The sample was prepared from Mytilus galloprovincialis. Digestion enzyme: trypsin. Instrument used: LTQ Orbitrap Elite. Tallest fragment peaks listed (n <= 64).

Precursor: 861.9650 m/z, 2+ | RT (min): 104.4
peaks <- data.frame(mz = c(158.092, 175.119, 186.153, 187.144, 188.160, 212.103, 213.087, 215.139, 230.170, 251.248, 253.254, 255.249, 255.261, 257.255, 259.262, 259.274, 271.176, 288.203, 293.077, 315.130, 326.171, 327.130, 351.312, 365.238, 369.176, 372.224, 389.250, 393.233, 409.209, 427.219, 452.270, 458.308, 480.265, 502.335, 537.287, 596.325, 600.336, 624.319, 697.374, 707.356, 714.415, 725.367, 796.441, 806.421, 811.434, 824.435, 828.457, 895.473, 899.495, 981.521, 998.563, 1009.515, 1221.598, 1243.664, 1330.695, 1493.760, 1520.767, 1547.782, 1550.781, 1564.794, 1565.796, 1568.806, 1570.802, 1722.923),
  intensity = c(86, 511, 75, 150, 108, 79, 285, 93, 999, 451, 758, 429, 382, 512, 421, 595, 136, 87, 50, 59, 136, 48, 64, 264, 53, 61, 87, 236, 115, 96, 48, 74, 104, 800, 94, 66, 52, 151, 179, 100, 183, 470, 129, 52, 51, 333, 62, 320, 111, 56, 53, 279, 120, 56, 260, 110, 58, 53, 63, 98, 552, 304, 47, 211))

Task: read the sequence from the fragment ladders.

The precursor, m/z 861.9650 with charge state 2+, has neutral mass 1721.915 Da.

y-ion series, C-terminus onward, starting at 19.018 (water plus a proton):
y1 175.119: +156.101 = R
y2 288.203: +113.084 = L/I
y3 389.250: +101.047 = T
y4 502.335: +113.085 = L/I
y6 714.415: +212.080 = a gap, perhaps D + P
y7 828.457: +114.042 = N
y8 899.495: +71.038 = A
y9 998.563: +99.068 = V
y 1243.664: +245.101 = a gap, perhaps M + N
y 1330.695: +87.031 = S
Subtracting the last y ion from MH+: 392.23 = Y with the terminal +229.16

b-ion ladder, read starting at the N-terminus, from a single proton (1.007):
b1 393.233: +392.226 = Y with the terminal +229.16
b2 480.265: +87.032 = S
b3 537.287: +57.022 = G
b4 624.319: +87.032 = S
b5 725.367: +101.048 = T
b6 824.435: +99.068 = V
b7 895.473: +71.038 = A
b8 1009.515: +114.042 = N
b10 1221.598: +212.083 = a gap, perhaps D + P

These steps get as far as (tmt)-YSGSTVAN[212.083 Da]LTLR, leaving the gaps open. L = Leu or Ile.

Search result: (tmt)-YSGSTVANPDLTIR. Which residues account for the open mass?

212.083 Da is PD, whose residues add up to 212.080.
Whole peptide: calculated 1721.915 Da, measured 1721.915.

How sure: confident, 99%
Interpreted peaks: y1-NH3+ (158.092); y1+ (175.119); intact tag (230.170); y2-NH3+ (271.176); y2+ (288.203); int(PDL) (326.171); int(NPD) (327.130); a1+ (365.238); y3-NH3+ (372.224); y3+ (389.250); b1+ (393.233); int(PDLT) (427.219); a2+ (452.270); b2+ (480.265); y4+ (502.335); b3+ (537.287); a4+ (596.325); y5-NH3+ (600.336); b4+ (624.319); a5+ (697.374); b5-H2O+ (707.356); y6+ (714.415); b5+ (725.367); a6+ (796.441); b6-H2O+ (806.421); y7-NH3+ (811.434); b6+ (824.435); y7+ (828.457); b7+ (895.473); y8+ (899.495); a8+ (981.521); y9+ (998.563); b8+ (1009.515); b10+ (1221.598); y12+ (1243.664); y13+ (1330.695); precursor+ (1722.923)